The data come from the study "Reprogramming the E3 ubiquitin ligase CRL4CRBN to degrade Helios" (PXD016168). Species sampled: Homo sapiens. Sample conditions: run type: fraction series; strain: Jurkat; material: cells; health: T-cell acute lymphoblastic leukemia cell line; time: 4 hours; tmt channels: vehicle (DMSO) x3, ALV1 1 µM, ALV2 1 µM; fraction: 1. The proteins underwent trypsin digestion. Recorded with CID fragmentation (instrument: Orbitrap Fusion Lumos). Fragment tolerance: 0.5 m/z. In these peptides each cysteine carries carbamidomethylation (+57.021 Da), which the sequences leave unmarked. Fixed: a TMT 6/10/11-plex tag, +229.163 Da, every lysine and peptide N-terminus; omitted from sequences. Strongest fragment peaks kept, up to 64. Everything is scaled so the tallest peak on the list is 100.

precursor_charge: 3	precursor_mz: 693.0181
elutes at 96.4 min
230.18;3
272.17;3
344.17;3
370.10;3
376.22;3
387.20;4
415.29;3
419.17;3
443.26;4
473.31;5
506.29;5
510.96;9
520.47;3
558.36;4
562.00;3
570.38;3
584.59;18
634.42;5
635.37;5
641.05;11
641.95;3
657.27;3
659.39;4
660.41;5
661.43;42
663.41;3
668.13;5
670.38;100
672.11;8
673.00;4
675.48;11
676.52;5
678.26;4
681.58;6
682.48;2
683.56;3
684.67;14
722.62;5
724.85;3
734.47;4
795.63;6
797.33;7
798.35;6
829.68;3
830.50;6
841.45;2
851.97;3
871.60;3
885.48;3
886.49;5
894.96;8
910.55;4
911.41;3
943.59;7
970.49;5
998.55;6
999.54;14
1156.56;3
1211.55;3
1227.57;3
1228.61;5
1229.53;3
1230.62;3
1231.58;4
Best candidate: SLQYGNQFIYQSM[+15.9949]PR
Confidence: 99%
PTMs: oxidation on M13
Elemental formula: C90[13C]4H142N23[15N]O27S
Error: +1.1 ppm
Matched intensity: 15%
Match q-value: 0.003
Source protein: Serine/threonine-protein kinase ATR (ATR, Q13535)
Residues: 2075-2089
Protein's organism: Homo sapiens
Residues the ladder does not order: S1-Q3, Y4-Q7, P14-R15
Fragment ions: b8++ or y9-H2O++ 584.59, b9++ 641.05, b7++ 510.96, y6+ 797.33, y4+ 506.29, y5+ 634.42, y7+ 910.55, b3+ 558.36, y2+ 272.17, y3+ 419.17